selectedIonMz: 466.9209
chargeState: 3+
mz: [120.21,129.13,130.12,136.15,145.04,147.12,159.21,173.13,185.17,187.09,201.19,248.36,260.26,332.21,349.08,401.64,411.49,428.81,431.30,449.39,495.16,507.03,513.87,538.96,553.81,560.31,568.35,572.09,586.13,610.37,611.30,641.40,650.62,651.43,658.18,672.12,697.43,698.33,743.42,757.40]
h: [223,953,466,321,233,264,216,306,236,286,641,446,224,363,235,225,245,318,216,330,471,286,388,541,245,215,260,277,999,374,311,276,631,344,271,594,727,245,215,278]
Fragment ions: 147.12 y1, 260.26 y2, 757.40 y7, 586.13 y11^2, 650.62 y12^2, 129.13 y1-18, 641.40 y12-18^2, 201.19 a2
Likeliest peptide: VEGDLKGPEVDIK (40%); alternatively VEGDLKGPEVDLK (40%); alternatively another sequence or form (20%)

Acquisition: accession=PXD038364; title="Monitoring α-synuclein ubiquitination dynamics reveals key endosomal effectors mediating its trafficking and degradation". This sample is of Homo sapiens origin. The sample: method: HCD, ion trap MS2, MaxQuant peak list partition of pooled runs; content: spectra pooled from all runs. Protein digestion was performed with trypsin. Fragments were measured at unit resolution, so match them within 0.5 m/z.